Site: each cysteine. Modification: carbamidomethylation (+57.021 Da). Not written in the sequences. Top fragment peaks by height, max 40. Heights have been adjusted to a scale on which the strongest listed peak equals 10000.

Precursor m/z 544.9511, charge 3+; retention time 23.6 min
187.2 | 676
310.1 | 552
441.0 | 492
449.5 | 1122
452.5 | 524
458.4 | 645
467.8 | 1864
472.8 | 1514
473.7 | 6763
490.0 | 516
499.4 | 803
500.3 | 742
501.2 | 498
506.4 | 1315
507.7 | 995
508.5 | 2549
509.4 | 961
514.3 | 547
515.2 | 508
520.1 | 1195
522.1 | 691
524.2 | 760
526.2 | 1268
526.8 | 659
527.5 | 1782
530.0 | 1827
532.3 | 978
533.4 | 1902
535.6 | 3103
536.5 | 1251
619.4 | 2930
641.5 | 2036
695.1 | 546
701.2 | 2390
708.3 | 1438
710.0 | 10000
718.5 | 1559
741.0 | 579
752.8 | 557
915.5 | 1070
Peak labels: a2 = 187.2, b8-H2O++ = 449.5, y8++ = 452.5, b8++ = 458.4, y12+++ = 473.7, y4 = 506.4, y5 = 619.4, y11++ = 641.5, y12++ = 710.0, y6 = 718.5, b13++ = 741.0, b8 = 915.5
Likeliest peptide: TIHSYQGQVISHEK[+6.0201] (confident, 99%)
Modified residues: a heavy SILAC label on K14 | Molecular formula: C65[13C]6H111N21O23 | Source protein: Melanoma inhibitory activity protein 2 (Mia2, Q91ZV0) | Order taken from the database: T1-I2, S4-Q6, G7-Q8, S11-E13

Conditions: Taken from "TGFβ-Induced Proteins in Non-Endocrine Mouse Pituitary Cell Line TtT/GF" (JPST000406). Source species: Mus musculus. Conditions of this sample: strain: TtT/GF; material: cultured cells; silac mix: vehicle (light) and TGFβ (heavy); fraction: fraction 15. Digestion was done with trypsin. The measurements were made on LTQ Orbitrap. MS2 resolution: low (0.5 m/z tolerance).